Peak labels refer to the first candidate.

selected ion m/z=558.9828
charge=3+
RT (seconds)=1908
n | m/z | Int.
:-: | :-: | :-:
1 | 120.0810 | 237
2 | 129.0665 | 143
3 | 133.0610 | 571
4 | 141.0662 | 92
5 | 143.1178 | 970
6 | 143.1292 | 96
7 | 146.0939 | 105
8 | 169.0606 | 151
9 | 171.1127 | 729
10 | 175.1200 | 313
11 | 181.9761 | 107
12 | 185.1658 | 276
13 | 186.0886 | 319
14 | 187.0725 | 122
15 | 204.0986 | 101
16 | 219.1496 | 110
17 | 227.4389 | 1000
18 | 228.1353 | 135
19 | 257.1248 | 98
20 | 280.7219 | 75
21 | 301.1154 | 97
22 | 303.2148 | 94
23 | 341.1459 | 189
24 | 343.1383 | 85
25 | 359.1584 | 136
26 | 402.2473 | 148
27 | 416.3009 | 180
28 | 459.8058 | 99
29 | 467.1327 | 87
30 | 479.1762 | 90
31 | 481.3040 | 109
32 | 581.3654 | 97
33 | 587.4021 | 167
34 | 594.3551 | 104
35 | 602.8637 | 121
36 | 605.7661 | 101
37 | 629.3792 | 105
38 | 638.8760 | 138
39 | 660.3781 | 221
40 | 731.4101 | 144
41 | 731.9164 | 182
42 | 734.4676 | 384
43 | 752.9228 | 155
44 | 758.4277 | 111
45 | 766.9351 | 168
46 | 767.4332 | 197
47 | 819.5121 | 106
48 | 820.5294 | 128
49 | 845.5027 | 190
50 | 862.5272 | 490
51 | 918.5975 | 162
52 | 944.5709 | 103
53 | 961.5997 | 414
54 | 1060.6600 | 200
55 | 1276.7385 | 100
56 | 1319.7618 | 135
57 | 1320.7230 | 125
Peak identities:
120.0810	imm(F)
129.0665	int(AG)
143.1178	a2
171.1127	b2
175.1200	y1
186.0886	int(GQ)
228.1353	b3
257.1248	int(AGQ)
301.1154	int(GQD)
303.2148	y2
359.1584	int(DGSV)
416.3009	y3
481.3040	y7++
587.4021	y4
594.3551	y10-NH3++
602.8637	y10++
660.3781	y11++
734.4676	y5
752.9228	y13++
845.5027	y6-NH3
862.5272	y6
944.5709	y7-NH3
961.5997	y7
1060.6600	y8
1319.7618	y11
Leading candidate: VAGQDGSVVQFK[Carbamyl]IKR
Reliability: probable
PTMs: carbamylation on K12
Calculated mass: 1673.9213 Da
Matched intensity: 54%
Cleavages seen: 12 of 14
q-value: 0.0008
Order not fixed by the main ion series: V1-A2, G6-S7

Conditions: The sample material stems from Homo sapiens. Conditions of this sample: strain: HEK293T; material: cells; genotype: nuclear polyG-EGFP overexpression; treatment: transfection with polyG-EGFP plasmid; time: 48 hours post transfection; extract: purified sarcosyl-insoluble inclusion fraction. Protein cleavage by trypsin. Fragment spectra were generated by HCD and measured on timsTOF Pro.